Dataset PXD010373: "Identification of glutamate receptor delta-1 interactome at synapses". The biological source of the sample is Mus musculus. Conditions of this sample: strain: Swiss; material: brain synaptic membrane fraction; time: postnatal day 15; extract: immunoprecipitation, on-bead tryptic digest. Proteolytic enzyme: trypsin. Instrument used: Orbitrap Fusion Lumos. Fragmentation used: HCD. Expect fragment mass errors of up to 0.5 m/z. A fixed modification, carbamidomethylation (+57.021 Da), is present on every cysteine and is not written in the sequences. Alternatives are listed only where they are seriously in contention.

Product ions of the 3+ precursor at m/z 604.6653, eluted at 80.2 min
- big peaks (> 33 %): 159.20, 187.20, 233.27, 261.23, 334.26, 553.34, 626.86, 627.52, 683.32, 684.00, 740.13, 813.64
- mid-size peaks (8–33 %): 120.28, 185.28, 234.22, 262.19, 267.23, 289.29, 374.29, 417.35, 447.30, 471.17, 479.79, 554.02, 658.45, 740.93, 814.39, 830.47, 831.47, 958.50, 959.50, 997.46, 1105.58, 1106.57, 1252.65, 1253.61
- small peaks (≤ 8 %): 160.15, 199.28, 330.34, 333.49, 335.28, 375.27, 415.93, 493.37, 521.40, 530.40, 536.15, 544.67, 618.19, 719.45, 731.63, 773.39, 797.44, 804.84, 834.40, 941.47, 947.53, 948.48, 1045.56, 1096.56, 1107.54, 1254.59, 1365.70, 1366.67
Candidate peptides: {"SVFIIFFQGDQLKNR": "high"}
Calculated mass: 1810.9730 Da
Explained intensity: 61%
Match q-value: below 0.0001
Protein: V-type proton ATPase 116 kDa subunit a 1 (Atp6v0a1, Q9Z1G4)
Protein's organism: Mus musculus
Observed mass: 1810.974 Da
Stretches of unproven order: S1-V2, N14-R15
Fragment assignments:
- Imm-F, 120.28
- a2, 159.20
- b2, 187.20
- y2, 289.29
- b3, 334.26
- y7²⁺, 415.93
- y3, 417.35
- b4, 447.30
- y8²⁺, 479.79
- y4, 530.40
- y9²⁺, 553.34
- y10²⁺, 626.86
- y5, 658.45
- y11²⁺, 683.32
- y12²⁺, 740.13
- y6, 773.39
- y13²⁺, 813.64
- y7, 830.47
- y7+i, 831.47
- y8-NH3, 941.47
- y8, 958.50
- y8+i, 959.50
- y9, 1105.58
- y9+i, 1106.57
- y10, 1252.65
- y10+i, 1253.61
- y11, 1365.70
- y11+i, 1366.67